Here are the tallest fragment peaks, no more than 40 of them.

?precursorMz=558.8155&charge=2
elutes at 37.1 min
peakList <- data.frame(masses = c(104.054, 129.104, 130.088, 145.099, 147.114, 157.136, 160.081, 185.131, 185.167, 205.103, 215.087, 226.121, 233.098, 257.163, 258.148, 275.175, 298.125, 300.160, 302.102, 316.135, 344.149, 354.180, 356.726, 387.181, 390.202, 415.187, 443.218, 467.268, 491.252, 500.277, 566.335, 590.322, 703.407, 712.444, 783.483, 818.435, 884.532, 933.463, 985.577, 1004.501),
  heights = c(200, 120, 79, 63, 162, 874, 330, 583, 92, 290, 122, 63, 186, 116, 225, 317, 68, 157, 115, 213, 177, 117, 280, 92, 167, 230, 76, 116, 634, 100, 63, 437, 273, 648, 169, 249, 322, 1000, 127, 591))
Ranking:
#1 MTTAPQQLVK | almost certain, 99%
Modifications: none | Formula: C48H85N13O15S | Monoisotopic mass: 1115.6009 Da | Mass error: +13.9 ppm | Explained intensity: 31% | Bond coverage: 5 of 9
Ion assignments:
y1: 147.114
y6: 712.444
y6²⁺: 356.726
y7: 783.483
y8: 884.532
y9: 985.577
b2: 233.098
y1-H2O: 129.104
y1-NH3: 130.088
b2-H2O: 215.087
b3-H2O: 316.135
a2: 205.103
PQQ internal: 354.180
PQQL internal: 467.268
PQQLV internal: 566.335
immonium M: 104.054
Probable second peptide in the scan: LADDLVTDQK (2+, m/z 559.30): b2 185.131, y2 275.175, b3 300.160, y3 390.202, b4 415.187, y4 491.252, y5 590.322, y6 703.407, y7 818.435, y8 933.463, y9 1004.501

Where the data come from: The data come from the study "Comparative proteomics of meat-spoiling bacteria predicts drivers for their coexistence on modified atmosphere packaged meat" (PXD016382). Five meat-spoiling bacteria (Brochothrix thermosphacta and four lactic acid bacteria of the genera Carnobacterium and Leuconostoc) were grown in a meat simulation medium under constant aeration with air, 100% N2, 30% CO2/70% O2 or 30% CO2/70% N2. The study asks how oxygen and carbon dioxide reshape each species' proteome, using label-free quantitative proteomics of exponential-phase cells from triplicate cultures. The protease here was trypsin. Instrument: Q Exactive HF-X; fragmentation: HCD.